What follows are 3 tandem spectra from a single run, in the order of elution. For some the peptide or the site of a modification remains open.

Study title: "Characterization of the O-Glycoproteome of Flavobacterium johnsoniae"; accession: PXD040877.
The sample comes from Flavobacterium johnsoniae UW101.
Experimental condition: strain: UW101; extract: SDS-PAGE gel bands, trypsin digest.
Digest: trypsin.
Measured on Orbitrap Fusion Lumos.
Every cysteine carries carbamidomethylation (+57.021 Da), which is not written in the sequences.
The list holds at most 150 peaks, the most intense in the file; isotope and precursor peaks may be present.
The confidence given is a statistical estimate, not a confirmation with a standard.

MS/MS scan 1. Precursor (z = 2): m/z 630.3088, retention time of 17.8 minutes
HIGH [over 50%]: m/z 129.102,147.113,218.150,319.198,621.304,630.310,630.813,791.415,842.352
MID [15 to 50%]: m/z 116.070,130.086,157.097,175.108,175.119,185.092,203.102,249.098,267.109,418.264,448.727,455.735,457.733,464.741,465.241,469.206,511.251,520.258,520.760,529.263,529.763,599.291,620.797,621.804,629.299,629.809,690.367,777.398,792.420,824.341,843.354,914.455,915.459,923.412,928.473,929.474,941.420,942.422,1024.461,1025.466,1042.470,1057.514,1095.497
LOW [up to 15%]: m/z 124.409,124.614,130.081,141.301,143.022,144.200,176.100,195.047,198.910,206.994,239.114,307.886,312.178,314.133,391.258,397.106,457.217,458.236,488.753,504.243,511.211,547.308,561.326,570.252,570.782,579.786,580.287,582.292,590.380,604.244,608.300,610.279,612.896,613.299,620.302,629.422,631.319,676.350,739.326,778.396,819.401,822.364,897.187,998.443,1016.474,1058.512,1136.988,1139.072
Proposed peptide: TTEHTE(+14.02)EVTAK (possible) / TTEHTEE(+14.02)VTAK (possible)
Positional isomers that this scan does not fully resolve.
Ion assignments (top candidate):
- 147.113: y1
- 218.150: y2
- 319.198: y3
- 418.264: y4
- 547.308: y5
- 690.367: y6
- 791.415: y7
- 928.473: y8
- 464.741: y8 2+
- 1057.514: y9
- 529.263: y9 2+
- 579.786: y10 2+
- 203.102: b2
- 469.206: b4
- 570.252: b5
- 842.352: b7
- 941.420: b8
- 1042.470: b9
- 129.102: y1-H2O
- 130.086: y1-NH3
- 455.735: y8-H2O 2+
- 520.258: y9-H2O 2+
- 570.782: y10-H2O 2+
- 185.092: b2-H2O
- 314.133: b3-H2O
- 824.341: b7-H2O
- 923.412: b8-H2O
- 1024.461: b9-H2O
- 1095.497: b10-H2O
- 175.108: a2
- 621.304: precursor-H2O 2+
- 630.310: precursor 2+
- 239.114: HT internal
- 249.098: EH-H2O internal
- 267.109: EH internal
- 511.211: EHTE(+14.02) internal
- 465.241: y8 2+ M+1
- 520.760: y9-H2O 2+ M+1
- 529.763: y9 2+ M+1
- 580.287: y10 2+ M+1
- 621.804: precursor-H2O 2+ M+1
- 630.813: precursor 2+ M+1
- 631.319: precursor 2+ M+2
- 792.420: y7 M+1
- 843.354: b7 M+1
- 929.474: y8 M+1
- 942.422: b8 M+1
- 1025.466: b9-H2O M+1
- 1058.512: y9 M+1

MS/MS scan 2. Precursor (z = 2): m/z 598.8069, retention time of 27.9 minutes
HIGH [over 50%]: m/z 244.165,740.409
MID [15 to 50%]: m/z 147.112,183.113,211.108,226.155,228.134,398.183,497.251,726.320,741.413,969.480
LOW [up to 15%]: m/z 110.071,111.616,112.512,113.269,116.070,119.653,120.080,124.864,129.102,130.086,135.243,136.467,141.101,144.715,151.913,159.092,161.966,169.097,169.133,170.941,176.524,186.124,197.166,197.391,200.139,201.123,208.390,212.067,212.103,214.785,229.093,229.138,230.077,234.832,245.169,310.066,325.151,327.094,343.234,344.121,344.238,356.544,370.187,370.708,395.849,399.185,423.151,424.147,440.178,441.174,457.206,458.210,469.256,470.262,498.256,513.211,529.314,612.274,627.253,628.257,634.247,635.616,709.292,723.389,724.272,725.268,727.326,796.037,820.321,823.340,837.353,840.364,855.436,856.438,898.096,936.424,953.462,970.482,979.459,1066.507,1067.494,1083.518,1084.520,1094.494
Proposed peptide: LNNDPNWVPK (confident)
Elemental formula: C54H81N15O16
Ion assignments:
- 147.112: y1
- 244.165: y2
- 343.234: y3
- 529.314: y4
- 740.409: y6
- 370.708: y6 2+
- 855.436: y7
- 969.480: y8
- 1083.518: y9
- 228.134: b2
- 457.206: b4
- 129.102: y1-H2O
- 130.086: y1-NH3
- 226.155: y2-H2O
- 723.389: y6-NH3
- 211.108: b2-NH3
- 325.151: b3-NH3
- 440.178: b4-NH3
- 837.353: b7-NH3
- 936.424: b8-NH3
- 200.139: a2
- 212.103: PN internal
- 229.093: NN internal
- 230.077: ND internal
- 344.121: NND internal
- 398.183: PNW internal
- 441.174: NNDP internal
- 497.251: PNWV internal
- 513.211: DPNW internal
- 159.092: immonium W
- 229.138: b2 M+1
- 245.169: y2 M+1
- 344.238: y3 M+1
- 399.185: PNW internal M+1
- 498.256: PNWV internal M+1
- 741.413: y6 M+1
- 856.438: y7 M+1
- 970.482: y8 M+1
- 1084.520: y9 M+1

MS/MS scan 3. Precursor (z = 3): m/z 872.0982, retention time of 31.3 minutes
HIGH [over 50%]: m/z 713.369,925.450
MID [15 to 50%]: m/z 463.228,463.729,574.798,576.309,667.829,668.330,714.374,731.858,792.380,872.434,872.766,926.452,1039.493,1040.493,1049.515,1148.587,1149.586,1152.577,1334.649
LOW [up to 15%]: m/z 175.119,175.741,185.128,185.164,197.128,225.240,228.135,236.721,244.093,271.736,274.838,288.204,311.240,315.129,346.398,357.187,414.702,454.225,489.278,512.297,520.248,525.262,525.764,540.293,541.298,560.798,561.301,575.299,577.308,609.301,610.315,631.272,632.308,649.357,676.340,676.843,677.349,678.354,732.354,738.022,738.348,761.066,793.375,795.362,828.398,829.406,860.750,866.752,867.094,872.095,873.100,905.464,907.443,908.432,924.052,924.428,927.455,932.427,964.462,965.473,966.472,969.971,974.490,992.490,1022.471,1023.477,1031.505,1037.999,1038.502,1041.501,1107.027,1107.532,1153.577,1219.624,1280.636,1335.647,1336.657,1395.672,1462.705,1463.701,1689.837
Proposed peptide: IAAFHHDLSGVADQLNPDHSSNLR (likely)
Ion assignments:
- 175.119: y1
- 288.204: y2
- 489.278: y4
- 576.309: y5
- 713.369: y6
- 357.187: y6 2+
- 828.398: y7
- 414.702: y7 2+
- 925.450: y8
- 463.228: y8 2+
- 1039.493: y9
- 520.248: y9 2+
- 1152.577: y10
- 1280.636: y11
- 1395.672: y12
- 1037.999: y19 2+
- 185.128: b2
- 540.293: b5
- 677.349: b6
- 792.380: b7
- 905.464: b8
- 992.490: b9
- 1049.515: b10
- 525.262: b10 2+
- 1148.587: b11
- 574.798: b11 2+
- 1219.624: b12
- 610.315: b12 2+
- 1334.649: b13
- 667.829: b13 2+
- 1462.705: b14
- 731.858: b14 2+
- 1689.837: b16
- 1107.027: b21 2+
- 907.443: y8-H2O
- 454.225: y8-H2O 2+
- 1022.471: y9-NH3
- 632.308: y11-NH3 2+
- 974.490: b9-H2O
- 1031.505: b10-H2O
- 512.297: a5
- 649.357: a6
- 872.095: precursor 3+
- 228.135: LN internal
- 244.093: DQ internal
- 315.129: ADQ internal
- 463.729: y8 2+ M+1
- 525.764: b10 2+ M+1
- 575.299: b11 2+ M+1
- 577.308: y5 M+1
- 668.330: b13 2+ M+1
- 678.354: b6 M+1
- 714.374: y6 M+1
- 732.354: b14 2+ M+1
- 829.406: y7 M+1
- 926.452: y8 M+1
- 927.455: y8 M+2
- 1023.477: y9-NH3 M+1
- 1038.502: y19 2+ M+1
- 1040.493: y9 M+1
- 1041.501: y9 M+2
- 1107.532: b21 2+ M+1
- 1149.586: b11 M+1
- 1153.577: y10 M+1
- 1335.647: b13 M+1
- 1336.657: b13 M+2
- 1463.701: b14 M+1